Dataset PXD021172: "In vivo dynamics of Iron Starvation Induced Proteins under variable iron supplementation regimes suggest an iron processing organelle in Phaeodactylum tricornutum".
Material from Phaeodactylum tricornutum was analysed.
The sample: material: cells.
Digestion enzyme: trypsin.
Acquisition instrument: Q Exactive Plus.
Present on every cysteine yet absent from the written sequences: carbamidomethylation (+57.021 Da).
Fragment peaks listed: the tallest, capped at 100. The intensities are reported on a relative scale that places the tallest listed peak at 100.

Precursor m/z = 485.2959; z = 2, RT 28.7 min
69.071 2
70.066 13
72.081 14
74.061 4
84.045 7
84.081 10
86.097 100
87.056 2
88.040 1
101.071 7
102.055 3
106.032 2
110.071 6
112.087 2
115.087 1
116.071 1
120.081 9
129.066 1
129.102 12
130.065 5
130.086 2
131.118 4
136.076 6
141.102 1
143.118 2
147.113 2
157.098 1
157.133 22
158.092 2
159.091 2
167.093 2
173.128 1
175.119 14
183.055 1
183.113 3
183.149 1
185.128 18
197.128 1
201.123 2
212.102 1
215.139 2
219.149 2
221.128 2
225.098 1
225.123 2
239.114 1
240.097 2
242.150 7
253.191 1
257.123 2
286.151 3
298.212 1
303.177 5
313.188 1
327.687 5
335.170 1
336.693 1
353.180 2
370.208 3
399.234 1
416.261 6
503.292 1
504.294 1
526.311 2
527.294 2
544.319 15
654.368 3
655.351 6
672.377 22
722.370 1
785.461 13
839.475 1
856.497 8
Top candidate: LAIQQIQR, confident
Mods: none | Bond coverage: 7 of 7 | Observed mass: 968.577 Da
Annotation: L/I immonium 86.097; y5 672.377; a2 157.133; b2 185.128; y4 544.319; y1 175.119; y6 785.461; y7 856.497; internal IQ 242.150; Q immonium 101.071; Q-17 immonium 84.045; y5-17 655.351; y3 416.261; y2 303.177; y2-17 286.151; internal IQQ 370.208; y4-17 527.294; y1-17 158.092; y4-18 526.311; internal QQ 257.123; R-17 immonium 112.087; y7-17 839.475; b3 298.212; y3-17 399.234; y5(2+) 336.693; internal AIQ 313.188